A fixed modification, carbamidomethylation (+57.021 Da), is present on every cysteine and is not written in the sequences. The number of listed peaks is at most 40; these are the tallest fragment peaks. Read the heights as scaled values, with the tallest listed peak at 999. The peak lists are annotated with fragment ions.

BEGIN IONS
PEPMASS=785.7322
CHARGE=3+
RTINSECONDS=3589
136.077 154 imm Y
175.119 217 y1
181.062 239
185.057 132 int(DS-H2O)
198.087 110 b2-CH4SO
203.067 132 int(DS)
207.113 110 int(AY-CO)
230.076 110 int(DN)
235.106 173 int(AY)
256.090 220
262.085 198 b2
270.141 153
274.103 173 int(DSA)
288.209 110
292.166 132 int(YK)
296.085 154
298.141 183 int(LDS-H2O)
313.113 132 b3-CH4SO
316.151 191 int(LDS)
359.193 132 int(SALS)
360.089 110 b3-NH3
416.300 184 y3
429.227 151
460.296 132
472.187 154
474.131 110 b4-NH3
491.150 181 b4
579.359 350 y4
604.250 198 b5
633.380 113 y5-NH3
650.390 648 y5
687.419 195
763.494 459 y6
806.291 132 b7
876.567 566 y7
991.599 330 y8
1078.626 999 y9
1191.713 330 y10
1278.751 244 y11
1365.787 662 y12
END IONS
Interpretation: NM[Oxidation]DNLDSALSSLSDLLAYKLR - 99%
PTMs: oxidation on M2
Theoretical neutral mass: 2354.1788 Da
Error: -1.7 ppm
Intensity explained: 84%
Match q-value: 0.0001
Precursor neutral mass: 2354.175 Da

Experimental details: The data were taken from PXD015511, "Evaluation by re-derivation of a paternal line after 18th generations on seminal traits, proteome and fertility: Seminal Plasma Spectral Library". The sample comes from Oryctolagus cuniculus. Pooled seminal plasma was resolved by 1D SDS-PAGE into 5 slices, in-gel trypsin digested, and analysed by nano-LC (C18, 30 min gradient) on a TripleTOF 5600 in data-dependent acquisition for a spectral library. Conditions of this sample: strain: paternal line R; material: seminal plasma; extract: 1D SDS-PAGE gel slices, in-gel trypsin digest. Enzymatic digestion was performed using trypsin. Mass spectrometer used: TripleTOF 5600.